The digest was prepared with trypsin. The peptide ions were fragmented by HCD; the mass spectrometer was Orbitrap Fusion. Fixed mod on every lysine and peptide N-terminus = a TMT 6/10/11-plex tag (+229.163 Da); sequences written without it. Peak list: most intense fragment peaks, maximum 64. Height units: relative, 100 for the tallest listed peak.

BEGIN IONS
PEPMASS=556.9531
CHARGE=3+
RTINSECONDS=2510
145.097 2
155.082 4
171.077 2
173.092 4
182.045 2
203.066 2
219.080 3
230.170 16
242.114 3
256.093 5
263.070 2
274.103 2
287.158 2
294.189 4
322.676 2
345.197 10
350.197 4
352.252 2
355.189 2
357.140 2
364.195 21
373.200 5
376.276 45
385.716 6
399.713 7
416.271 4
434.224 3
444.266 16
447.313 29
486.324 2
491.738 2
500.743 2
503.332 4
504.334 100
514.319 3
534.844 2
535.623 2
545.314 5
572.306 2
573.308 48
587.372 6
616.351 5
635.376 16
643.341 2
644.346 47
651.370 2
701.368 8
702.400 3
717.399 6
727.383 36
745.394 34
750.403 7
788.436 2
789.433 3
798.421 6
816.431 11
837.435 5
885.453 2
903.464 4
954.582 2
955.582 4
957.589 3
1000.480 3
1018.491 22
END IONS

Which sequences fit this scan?
DVEATASDM(+15.99)GAK (99%)

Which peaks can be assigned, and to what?
145.097,int. AT-CO
155.082,int. AT-H2O
173.092,int. AT
203.066,int. SD
230.170,tag ion
256.093,int. ASD-H2O
263.070,int. DM(+15.99)
274.103,int. ASD
345.197,b1
376.276,y1
416.271,a2
444.266,b2
447.313,y2
486.324,y3-H2O
504.334,y3
535.623,precursor-CH4SO^3+
545.314,a3
573.308,b3
587.372,y4-CH4SO
616.351,a4
644.346,b4
651.370,y4
702.400,y5-CH4SO
717.399,a5
727.383,b5-H2O
745.394,b5
788.436,a6
789.433,y6-CH4SO
798.421,b6-H2O
816.431,b6
885.453,b7-H2O
903.464,b7
1000.480,b8-H2O
1018.491,b8

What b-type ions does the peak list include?
b1, b2, b3, b4, b5, b6, b7 and b8.

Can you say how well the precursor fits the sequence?
-4.0 ppm, based on a calculated m/z of 556.9553.